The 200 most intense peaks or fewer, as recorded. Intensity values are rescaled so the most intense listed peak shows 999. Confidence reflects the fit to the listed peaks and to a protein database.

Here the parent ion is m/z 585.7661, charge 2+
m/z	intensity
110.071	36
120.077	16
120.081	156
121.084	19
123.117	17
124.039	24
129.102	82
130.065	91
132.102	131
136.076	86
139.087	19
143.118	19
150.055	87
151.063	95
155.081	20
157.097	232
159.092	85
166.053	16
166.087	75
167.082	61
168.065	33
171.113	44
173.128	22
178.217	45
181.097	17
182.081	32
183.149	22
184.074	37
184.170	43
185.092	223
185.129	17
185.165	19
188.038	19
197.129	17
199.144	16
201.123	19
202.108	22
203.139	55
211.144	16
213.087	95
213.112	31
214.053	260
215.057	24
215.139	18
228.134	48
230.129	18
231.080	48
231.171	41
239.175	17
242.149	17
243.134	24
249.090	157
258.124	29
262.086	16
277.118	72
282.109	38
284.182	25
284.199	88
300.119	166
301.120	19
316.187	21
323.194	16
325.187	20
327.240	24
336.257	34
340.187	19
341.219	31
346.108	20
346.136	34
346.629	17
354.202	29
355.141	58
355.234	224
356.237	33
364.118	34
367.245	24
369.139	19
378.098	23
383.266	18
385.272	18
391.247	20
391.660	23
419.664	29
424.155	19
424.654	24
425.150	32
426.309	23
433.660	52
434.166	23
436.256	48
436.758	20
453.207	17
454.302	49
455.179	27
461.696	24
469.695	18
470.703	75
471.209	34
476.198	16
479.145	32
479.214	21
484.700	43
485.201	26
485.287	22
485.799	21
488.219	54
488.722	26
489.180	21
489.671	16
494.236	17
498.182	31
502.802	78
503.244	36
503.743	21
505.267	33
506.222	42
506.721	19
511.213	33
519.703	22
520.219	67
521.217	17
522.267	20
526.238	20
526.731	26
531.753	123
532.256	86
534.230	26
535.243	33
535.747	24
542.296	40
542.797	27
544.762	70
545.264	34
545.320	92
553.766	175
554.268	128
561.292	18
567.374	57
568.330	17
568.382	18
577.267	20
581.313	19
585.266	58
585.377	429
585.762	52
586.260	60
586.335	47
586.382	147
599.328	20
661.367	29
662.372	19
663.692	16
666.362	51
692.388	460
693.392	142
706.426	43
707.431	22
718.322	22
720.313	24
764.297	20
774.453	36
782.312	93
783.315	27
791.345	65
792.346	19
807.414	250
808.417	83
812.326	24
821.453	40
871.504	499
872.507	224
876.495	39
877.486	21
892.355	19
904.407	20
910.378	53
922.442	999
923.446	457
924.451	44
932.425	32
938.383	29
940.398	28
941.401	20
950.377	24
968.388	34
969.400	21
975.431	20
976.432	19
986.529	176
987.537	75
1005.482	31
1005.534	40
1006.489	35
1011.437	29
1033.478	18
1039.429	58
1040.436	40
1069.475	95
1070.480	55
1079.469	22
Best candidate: TM[+15.9949]DDFRWAL - high
Monoisotopic mass: 1169.5175 Da
Mass error: +0.1 ppm
Matched intensity: 43%
Bonds covered: 8 of 8
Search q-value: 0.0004
Protein: Transitional endoplasmic reticulum ATPase (VCP, P55072)
Species: Homo sapiens
Peak assignments: 132.102 = y1, 203.139 = y2, 545.320 = y4, 692.388 = y5, 807.414 = y6, 922.442 = y7, 1069.475 = y8, 535.243 = y8++, 249.090 = b2, 364.118 = b3, 479.145 = b4, 782.312 = b6, 391.660 = b6++, 968.388 = b7, 484.700 = b7++, 1039.429 = b8, 520.219 = b8++, 185.129 = y2-H2O, 453.207 = y7-NH3++, 1005.482 = y8-CH4SO, 503.244 = y8-CH4SO++, 526.238 = y8-H2O++, 526.731 = y8-NH3++, 185.092 = b2-CH4SO, 231.080 = b2-H2O, 300.119 = b3-CH4SO, 346.108 = b3-H2O, 764.297 = b6-H2O, 950.377 = b7-H2O, 975.431 = b8-CH4SO, 511.213 = b8-H2O++, 940.398 = a7, 1011.437 = a8, 553.766 = p-CH4SO++, 585.762 = p++, 378.098 = int. M[+15.9949]DD, 534.230 = int. DDFR, 561.292 = int. FRWA, 120.081 = immonium F, 159.092 = immonium W, 121.084 = immonium F M+1, 301.120 = b3-CH4SO M+1, 485.201 = b7++ M+1, 503.743 = y8-CH4SO++ M+1, 535.747 = y8++ M+1, 554.268 = p-CH4SO++ M+1, 586.260 = p++ M+1, 693.392 = y5 M+1, 783.315 = b6 M+1, 808.417 = y6 M+1, 923.446 = y7 M+1, 924.451 = y7 M+2, 941.401 = a7 M+1, 976.432 = b8-CH4SO M+1, 1006.489 = y8-CH4SO M+1, 1040.436 = b8 M+1, 1070.480 = y8 M+1

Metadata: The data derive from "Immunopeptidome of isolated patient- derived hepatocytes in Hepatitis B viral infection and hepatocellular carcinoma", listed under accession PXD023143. The origin of the sample is Homo sapiens. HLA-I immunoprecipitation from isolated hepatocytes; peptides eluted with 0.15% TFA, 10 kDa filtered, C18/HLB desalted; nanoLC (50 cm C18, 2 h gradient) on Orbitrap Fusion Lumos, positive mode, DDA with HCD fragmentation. The sample: extract: HLA-I bound peptides (immunoprecipitation). Sample preparation did not include digestion with a protease. Instrument used: Orbitrap Fusion Lumos. Fragmentation used: HCD.